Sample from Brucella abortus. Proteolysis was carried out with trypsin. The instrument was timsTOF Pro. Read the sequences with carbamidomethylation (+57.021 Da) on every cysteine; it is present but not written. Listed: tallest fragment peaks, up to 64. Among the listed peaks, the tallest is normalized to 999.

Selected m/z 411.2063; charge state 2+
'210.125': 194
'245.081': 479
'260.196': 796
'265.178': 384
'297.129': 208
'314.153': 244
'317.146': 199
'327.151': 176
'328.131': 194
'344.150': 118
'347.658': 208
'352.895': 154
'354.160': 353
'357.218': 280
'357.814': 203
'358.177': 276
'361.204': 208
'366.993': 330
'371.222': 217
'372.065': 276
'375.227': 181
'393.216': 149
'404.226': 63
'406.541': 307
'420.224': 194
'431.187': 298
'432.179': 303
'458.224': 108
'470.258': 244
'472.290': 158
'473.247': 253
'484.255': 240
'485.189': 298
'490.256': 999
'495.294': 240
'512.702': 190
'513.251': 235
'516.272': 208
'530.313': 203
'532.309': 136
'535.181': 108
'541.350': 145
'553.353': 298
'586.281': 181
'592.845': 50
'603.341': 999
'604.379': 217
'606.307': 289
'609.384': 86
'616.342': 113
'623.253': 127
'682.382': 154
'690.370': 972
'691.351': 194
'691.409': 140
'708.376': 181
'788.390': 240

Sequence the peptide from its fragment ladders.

The precursor sits at m/z 411.2063 with charge 2+, so the neutral mass is 820.398 Da.

y fragments, read from the C-terminus, starting with one water and one proton (19.018):
y2 260.196: +241.178 = maybe K + L/I; order not shown
y3 375.227: +115.031 = D
y4 490.256: +115.029 = D
y5 603.341: +113.085 = L/I
y6 690.370: +87.029 = S
The last y ion falls 131.04 short of MH+, which corresponds to M

That gives MSLDD[241.178 Da]; these steps do not settle the rest. Leu and Ile weigh the same, so both are written L.

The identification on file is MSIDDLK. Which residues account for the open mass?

241.178 Da is LK, whose residues add up to 241.179.
The whole peptide comes to 820.400 Da, against 820.398 measured.

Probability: 0.99
Labelled peaks:
y2	260.196
b3-H2O	314.153
internal IDD	344.150
y3-H2O	357.218
y3	375.227
y4	490.256
y5	603.341
y6	690.370